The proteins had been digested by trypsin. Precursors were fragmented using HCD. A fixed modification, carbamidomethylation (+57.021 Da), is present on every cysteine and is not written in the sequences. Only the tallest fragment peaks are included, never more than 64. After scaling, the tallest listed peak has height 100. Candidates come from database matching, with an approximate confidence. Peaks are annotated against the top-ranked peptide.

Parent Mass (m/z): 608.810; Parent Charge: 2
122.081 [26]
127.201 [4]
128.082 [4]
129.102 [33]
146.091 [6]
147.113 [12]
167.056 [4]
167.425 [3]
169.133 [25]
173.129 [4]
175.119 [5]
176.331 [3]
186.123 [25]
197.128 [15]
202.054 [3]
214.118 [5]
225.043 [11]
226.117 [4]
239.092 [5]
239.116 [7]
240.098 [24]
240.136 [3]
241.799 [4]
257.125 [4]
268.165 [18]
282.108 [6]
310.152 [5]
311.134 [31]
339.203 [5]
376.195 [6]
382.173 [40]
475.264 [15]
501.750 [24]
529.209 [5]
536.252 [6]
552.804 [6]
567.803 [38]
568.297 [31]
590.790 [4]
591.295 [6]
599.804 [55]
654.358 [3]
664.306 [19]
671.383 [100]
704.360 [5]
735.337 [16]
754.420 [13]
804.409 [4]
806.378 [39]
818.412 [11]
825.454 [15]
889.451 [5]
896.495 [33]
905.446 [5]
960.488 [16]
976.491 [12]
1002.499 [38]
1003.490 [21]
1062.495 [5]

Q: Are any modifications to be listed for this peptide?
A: Yep: oxidation on M5.

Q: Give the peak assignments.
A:
y1 175.119
y3 376.195
y4 475.264
y6 671.383
y7 818.412
y8 889.451
y9 960.488
b2 257.125
y6-17 654.358
y7-64 754.420
y8-64 825.454
y9-64 896.495
b2-18 239.116
b2-17 240.098
b3-18 310.152
b3-17 311.134
b4-17 382.173
b5-17 529.209
precursor-18^2+ 599.804

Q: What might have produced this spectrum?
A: QQAAM(+15.99)PVVSNR
Estimated probability: 0.99

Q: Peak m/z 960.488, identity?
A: m/z 960.488: y9, the last 9 residues (AAMPVVSNR), charge 1+.